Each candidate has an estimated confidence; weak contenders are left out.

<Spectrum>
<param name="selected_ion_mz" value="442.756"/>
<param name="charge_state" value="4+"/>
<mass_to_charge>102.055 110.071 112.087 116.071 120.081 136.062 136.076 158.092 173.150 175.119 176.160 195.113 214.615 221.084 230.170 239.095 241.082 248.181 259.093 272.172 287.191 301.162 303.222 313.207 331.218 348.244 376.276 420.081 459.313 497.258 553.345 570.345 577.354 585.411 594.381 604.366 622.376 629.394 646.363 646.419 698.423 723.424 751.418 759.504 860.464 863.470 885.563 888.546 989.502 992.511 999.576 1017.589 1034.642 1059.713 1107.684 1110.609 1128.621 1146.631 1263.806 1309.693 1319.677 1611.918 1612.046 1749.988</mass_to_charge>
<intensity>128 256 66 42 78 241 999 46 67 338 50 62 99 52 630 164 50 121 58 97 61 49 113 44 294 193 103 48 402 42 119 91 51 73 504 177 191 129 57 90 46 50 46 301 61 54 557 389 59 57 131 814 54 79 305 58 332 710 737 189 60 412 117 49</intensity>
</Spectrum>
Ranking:
#1 TK[+229.1629]YEEEINK[+229.1629]R 99%
Chemical formula: C72[13C]8H132N18[15N]2O24 | Cleavages seen: 7 of 9 | Protein: Keratin, type II cytoskeletal 4 (KRT4, P19013) | Species: Homo sapiens
Annotation: imm. E 102.055; imm. R-NH3 112.087; imm. Y 136.076; y(1)-NH3 158.092; y(1) 175.119; cleaved tag 230.170; internal EE-H2O 241.082; internal EE 259.093; b(2) 459.313; a(3) 594.381; b(3)-H2O 604.366; b(3) 622.376; y(3)-NH3 629.394; y(3) 646.419; a(4) 723.424; b(4) 751.418; y(4) 759.504; y(5) 888.546; y(6)-H2O 999.576; y(6) 1017.589; y(7)-H2O 1128.621; y(7) 1146.631; y(8) 1309.693

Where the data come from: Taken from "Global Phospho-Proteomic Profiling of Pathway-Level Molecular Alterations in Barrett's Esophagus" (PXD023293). The specimen is from Homo sapiens. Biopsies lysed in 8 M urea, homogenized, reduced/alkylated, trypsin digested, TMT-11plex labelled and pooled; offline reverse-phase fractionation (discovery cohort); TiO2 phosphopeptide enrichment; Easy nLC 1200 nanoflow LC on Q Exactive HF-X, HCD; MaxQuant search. Sample conditions: material: esophageal biopsy; multiplexed: Barrett's esophagus, paired adjacent normal and non-Barrett's control biopsies. For digestion, trypsin was used. Spectrometer: Q Exactive HF-X. Where isotope peaks gave a fragment's charge, it was converted to its singly charged m/z.